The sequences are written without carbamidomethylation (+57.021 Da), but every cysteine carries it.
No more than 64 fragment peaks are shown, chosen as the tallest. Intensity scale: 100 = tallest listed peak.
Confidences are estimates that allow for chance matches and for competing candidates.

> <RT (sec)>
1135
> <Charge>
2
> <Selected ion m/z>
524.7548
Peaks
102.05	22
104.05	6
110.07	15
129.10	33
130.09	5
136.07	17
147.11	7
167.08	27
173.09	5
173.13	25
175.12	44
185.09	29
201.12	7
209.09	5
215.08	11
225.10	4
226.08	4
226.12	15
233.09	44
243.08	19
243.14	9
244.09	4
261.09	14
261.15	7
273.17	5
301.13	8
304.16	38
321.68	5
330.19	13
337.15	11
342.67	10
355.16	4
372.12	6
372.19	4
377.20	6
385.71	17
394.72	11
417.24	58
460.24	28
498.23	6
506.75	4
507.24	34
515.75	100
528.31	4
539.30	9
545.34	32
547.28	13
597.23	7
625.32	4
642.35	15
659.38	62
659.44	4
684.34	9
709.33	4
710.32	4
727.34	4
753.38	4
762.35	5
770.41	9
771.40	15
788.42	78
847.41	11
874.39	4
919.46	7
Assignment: EMENKIER
Assignment confidence: secure
Modifications: none
Elemental formula: C42H73N13O16S
Matched intensity: 65%
Backbone bonds with an ion: 7 of 7
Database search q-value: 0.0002
Measured neutral mass: 1047.495 Da
Peak annotations: 102.05 is a1, 104.05 is imm. M, 175.12 is y1, 226.08 is EN-H2O internal, 233.09 is a2, 243.08 is b2-H2O, 243.14 is NK internal, 244.09 is EN internal, 261.09 is b2, 273.17 is y4^2+, 304.16 is y2, 321.68 is y5-NH3^2+, 330.19 is y5^2+, 372.12 is b3-H2O, 372.19 is ENK internal, 385.71 is y6-H2O^2+, 394.72 is y6^2+, 417.24 is y3, 460.24 is y7^2+, 515.75 is p-H2O^2+, 528.31 is y4-NH3, 545.34 is y4, 642.35 is y5-NH3, 659.38 is y5, 727.34 is b6-H2O, 770.41 is y6-H2O, 771.40 is y6-NH3, 788.42 is y6, 874.39 is b7, 919.46 is y7

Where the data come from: Organism(s): Flavobacterium johnsoniae UW101. Conditions of this sample: strain: UW101; material: soluble fraction; extract: SDS-PAGE gel bands, trypsin digest. For digestion, trypsin was used. Instrument: Orbitrap Fusion Lumos.